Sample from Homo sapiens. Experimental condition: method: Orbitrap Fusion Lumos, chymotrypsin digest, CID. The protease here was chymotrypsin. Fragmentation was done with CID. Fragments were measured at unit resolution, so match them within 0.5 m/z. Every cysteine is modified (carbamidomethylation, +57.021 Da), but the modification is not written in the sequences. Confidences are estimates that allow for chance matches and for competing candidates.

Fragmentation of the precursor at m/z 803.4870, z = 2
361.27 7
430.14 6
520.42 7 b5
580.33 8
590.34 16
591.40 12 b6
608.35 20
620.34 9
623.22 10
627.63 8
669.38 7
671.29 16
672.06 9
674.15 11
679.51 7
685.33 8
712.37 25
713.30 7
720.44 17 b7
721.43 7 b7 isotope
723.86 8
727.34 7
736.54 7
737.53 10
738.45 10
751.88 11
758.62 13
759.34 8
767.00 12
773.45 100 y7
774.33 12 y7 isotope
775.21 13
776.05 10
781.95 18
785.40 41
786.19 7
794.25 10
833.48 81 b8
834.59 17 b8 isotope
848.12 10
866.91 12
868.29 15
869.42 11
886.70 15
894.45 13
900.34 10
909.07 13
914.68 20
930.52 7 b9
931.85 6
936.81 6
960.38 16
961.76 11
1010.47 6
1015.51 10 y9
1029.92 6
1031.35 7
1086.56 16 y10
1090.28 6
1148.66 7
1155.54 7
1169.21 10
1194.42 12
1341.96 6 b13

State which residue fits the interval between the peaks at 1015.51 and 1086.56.
Taking the difference yields 71.05, in agreement with alanine (A), residue mass 71.04.

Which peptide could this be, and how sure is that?
PLPVIAELPPKVSVF
ID confidence: 0.99

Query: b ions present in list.
b5, b6, b7, b8, b9 and b13.